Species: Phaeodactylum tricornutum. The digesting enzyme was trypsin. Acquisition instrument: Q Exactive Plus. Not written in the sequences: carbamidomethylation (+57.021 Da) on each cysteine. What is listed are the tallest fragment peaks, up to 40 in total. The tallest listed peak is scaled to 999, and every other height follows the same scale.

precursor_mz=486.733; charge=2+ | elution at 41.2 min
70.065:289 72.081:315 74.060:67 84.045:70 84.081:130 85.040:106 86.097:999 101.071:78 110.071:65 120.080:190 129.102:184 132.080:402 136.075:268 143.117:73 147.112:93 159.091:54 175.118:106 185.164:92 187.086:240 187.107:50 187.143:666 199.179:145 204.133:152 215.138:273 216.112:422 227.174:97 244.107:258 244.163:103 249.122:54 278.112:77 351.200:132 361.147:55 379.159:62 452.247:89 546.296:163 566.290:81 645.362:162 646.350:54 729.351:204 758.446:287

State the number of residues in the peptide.
The peptide is 8 residues long.

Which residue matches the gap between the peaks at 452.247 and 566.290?
Between the peaks lies a gap of 114.043, matching asparagine (N), for which the residue mass is 114.043.

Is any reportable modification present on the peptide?
No.

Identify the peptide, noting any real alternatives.
GWYNTFGK
Match probability: 99%

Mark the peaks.
216.112	a(2)
136.075	Imm-Y
244.107	b(2)
729.351	y(6)
120.080	Imm-F
129.102	y(1)-H2O
204.133	y(2)
351.200	y(3)
84.081	Imm-K-NH3
147.112	y(1)
452.247	y(4)
566.290	y(5)
74.060	Imm-T
379.159	int(YNT)
361.147	int(YNT-H2O)
159.091	Imm-W
187.107	y(2)-NH3

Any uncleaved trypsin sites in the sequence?
The peptide contains none.

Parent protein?
Uncharacterized protein (PHATRDRAFT_35378, B7FYC4), residues 43 to 50.

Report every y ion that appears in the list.
y1, y2, y3, y4, y5 and y6.